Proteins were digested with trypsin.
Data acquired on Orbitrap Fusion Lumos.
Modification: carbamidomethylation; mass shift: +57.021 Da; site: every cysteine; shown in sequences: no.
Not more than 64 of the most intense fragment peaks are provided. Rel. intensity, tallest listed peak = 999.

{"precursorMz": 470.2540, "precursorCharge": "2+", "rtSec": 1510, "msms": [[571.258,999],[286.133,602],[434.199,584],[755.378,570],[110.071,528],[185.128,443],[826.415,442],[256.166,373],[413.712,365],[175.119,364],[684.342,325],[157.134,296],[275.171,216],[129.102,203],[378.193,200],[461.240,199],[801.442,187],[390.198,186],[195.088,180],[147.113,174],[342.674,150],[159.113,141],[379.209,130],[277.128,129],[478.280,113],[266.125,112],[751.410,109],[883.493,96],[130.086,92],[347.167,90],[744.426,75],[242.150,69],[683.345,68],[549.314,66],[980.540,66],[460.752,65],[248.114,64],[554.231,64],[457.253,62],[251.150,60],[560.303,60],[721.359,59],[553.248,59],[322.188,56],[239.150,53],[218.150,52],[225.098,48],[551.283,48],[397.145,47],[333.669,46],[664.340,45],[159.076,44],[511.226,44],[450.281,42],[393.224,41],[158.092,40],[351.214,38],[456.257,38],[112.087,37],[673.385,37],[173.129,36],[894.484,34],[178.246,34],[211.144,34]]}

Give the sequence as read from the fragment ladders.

Precursor m/z 470.2540, charge 2+, neutral mass 938.493 Da.

Reading from the C-terminal end, the y series starts at water plus a proton (19.018):
y1 175.119: +156.101 = R
y3 347.167: +172.048 = a gap (could be D + G, in either order)
y4 434.199: +87.032 = S
y5 571.258: +137.059 = H
y6 684.342: +113.084 = L/I
y7 755.378: +71.036 = A
y8 826.415: +71.037 = A
MH+ exceeds the last y ion by 113.09, corresponding to L/I

The b-ion series, read from the N-terminus, with a start of 1.007 (one proton):
b2 185.128: +184.121 = a gap (could be A + L/I, in either order)
b3 256.166: +71.038 = A

These steps get as far as LAALHS{172.048}R, leaving the gaps open. Each L may be isoleucine.

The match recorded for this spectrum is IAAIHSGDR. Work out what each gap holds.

GD weighs 172.048, for the gap of 172.048.
Calculated mass 938.493 Da; observed 938.493 Da.

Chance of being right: 99%
Explained peaks: 110.071 imm. H; 112.087 imm. R-NH3; 157.134 a2+; 158.092 y1-NH3+; 175.119 y1+; 185.128 b2+; 225.098 int. HS; 251.150 int. IH; 256.166 b3+; 277.128 y5-H2O++; 286.133 y5++; 322.188 int. AIH; 333.669 y6-H2O++; 342.674 y6++; 347.167 y3+; 378.193 y7++; 393.224 int. AAIH; 397.145 int. HSGD; 413.712 y8++; 434.199 y4+; 553.248 y5-H2O+; 554.231 y5-NH3+; 571.258 y5+; 684.342 y6+; 755.378 y7+; 826.415 y8+